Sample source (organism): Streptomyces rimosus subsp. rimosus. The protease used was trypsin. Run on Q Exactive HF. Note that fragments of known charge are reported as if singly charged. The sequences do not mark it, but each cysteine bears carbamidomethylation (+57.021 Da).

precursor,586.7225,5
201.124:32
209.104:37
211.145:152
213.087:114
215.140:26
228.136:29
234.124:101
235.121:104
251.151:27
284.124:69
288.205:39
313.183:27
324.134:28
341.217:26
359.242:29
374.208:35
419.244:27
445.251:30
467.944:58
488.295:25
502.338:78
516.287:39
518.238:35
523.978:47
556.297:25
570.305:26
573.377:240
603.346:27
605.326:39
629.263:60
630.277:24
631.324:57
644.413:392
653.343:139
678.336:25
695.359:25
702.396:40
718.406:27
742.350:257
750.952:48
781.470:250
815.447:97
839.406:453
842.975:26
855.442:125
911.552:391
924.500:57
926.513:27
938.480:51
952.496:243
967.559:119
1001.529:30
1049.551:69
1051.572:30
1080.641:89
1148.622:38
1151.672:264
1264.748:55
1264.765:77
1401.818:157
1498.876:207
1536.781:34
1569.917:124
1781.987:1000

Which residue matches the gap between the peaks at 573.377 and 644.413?
The interval measures 71.036 and matches alanine (A), residue mass 71.037.

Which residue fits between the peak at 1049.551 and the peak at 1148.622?
The step is 99.071; valine (V) has residue mass 99.068 and matches it.

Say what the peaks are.
y2 +LR	288.205
y4 +TL	502.338
y5 +A	573.377
y6 +A	644.413
y7 +H	781.470
y8 +W	967.559
y9 +L	1080.641
y10 +A	1151.672
y11 +L	1264.748
y12 +H	1401.818
y12 3+	467.944
y13 +P	1498.876
y14 +A	1569.917
y14 3+	523.978
y15 2+ +D	842.975
y16 +P	1781.987
b2 +PL	211.145
b3 +Y	374.208
b4 +A	445.251
b5 +A	516.287
b6 +H	653.343
b8 +AD	839.406
b9 +L	952.496
b10 +P	1049.551
b11 +V	1148.622
a9	924.500
internal AH	209.104
internal PD	213.087
internal TL	215.140
internal PH	235.121
internal HL	251.151
internal PDA	284.124
internal HAD	324.134
internal APHL	419.244
internal PDAPH	518.238
internal PDAPHL	631.324
internal PHLALW	718.406

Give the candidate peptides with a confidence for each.
PLYAAHADLPVPDAPHLALWHAATLLR
ID confidence: 0.99

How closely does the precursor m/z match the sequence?
Error in ppm: -0.1 (calculated m/z 586.7225).

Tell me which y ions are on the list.
y2, y4, y5, y6, y7, y8, y9, y10, y11, y12, y13, y14, y15 and y16.

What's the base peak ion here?
mz=1781.987; ion=y16; description=the last 16 residues (PDAPHLALWHAATLLR), charge 1+